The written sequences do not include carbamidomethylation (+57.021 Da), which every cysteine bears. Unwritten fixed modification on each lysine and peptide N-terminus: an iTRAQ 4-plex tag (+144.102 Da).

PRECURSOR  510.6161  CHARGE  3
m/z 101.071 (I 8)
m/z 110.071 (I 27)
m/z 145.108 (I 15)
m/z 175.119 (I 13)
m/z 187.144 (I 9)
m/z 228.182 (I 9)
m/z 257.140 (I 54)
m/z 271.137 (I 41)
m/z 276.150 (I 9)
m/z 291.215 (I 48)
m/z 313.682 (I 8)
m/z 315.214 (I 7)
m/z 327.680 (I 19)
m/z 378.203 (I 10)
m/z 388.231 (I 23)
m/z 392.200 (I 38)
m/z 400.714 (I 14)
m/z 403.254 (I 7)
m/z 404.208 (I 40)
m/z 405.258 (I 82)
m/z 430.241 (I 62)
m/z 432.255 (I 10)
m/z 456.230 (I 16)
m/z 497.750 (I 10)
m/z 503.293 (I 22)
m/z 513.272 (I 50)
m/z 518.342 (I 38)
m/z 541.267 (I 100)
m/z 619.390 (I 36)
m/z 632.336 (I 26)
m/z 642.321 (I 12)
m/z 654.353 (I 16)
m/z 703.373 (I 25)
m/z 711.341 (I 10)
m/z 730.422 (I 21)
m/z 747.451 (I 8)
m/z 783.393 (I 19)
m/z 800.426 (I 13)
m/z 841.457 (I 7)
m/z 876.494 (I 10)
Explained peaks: 101.071 imm. Q, 110.071 imm. H, 145.108 cleaved tag, 271.137 b3 2+, 276.150 b1, 291.215 y1, 327.680 b4 2+, 388.231 y2-NH3, 392.200 b5 2+, 404.208 b2, 405.258 y2, 430.241 y6-NH3 2+, 456.230 b6 2+, 497.750 b7-H2O 2+, 513.272 a3, 518.342 y3, 541.267 b3, 619.390 y4, 654.353 b4, 730.422 y5-NH3, 747.451 y5, 783.393 b5, 876.494 y6
Assignment: MQHLEQTLNK
ID confidence: almost certain
Mods: only the fixed ones
Chemical formula: C60[13C]6H112N18[15N]2O19S
Theoretical neutral mass: 1528.8275 Da
Error: -0.7 ppm
Matched intensity: 74%
Bond coverage: 9 of 9
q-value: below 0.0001
Measured neutral mass: 1528.826 Da
Order taken from the database: none

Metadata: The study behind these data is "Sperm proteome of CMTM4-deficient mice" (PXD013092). The sample was sourced from Mus musculus. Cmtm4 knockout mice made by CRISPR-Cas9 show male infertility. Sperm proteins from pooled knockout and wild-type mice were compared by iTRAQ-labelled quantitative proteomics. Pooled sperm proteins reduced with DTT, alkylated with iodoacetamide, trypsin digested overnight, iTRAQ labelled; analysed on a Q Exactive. Proteolysis was carried out with trypsin. The mass spectrometer was Q Exactive.